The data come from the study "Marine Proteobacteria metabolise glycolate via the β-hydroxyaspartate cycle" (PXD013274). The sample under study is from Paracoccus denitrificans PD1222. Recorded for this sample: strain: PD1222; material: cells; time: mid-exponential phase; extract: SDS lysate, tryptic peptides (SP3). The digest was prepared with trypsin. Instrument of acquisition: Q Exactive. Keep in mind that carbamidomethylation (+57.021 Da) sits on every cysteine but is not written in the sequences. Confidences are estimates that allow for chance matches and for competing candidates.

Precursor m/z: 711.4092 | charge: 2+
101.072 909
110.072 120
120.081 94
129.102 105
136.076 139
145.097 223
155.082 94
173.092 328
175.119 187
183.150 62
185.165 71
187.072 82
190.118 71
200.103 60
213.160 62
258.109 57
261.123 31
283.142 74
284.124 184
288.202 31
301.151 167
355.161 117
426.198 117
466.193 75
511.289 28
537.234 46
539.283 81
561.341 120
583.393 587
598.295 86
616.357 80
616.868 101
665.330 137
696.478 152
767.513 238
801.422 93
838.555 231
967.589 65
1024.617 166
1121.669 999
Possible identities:
#1 TAQPGEAAIPVVLR, high, 99%
Mods: none
Molecular formula: C63H108N18O19
Monoisotopic mass: 1420.8038 Da
Error: +0.0 ppm
Source protein: sn-glycerol-3-phosphate import ATP-binding protein UgpC (ugpC, A1B9Q7)
Location: 280-293
Organism: Paracoccus denitrificans
Precursor neutral mass: 1420.804 Da
Residues whose order the peaks leave open: T1-A2, P10-V12
Matched peaks:
101.072 909 imm(Q)
110.072 120 ?
120.081 94 ?
129.102 105 ?
136.076 139 ?
145.097 223 a2
155.082 94 b2-H2O
173.092 328 b2
175.119 187 y1
183.150 62 ?
185.165 71 int VL-CO
187.072 82 int GE
190.118 71 ?
200.103 60 int AQ
213.160 62 int VL
258.109 57 int GEA
261.123 31 ?
283.142 74 b3-H2O
284.124 184 b3-NH3
288.202 31 y2
301.151 167 b3
355.161 117 int PGEA
426.198 117 int PGEAA
466.193 75 ?
511.289 28 ?
537.234 46 ?
539.283 81 int PGEAAI
561.341 120 y11++
583.393 587 y5
598.295 86 ?
616.357 80 y12-H2O++
616.868 101 ?
665.330 137 ?
696.478 152 y6
767.513 238 y7
801.422 93 ?
838.555 231 y8
967.589 65 y9
1024.617 166 y10
1121.669 999 y11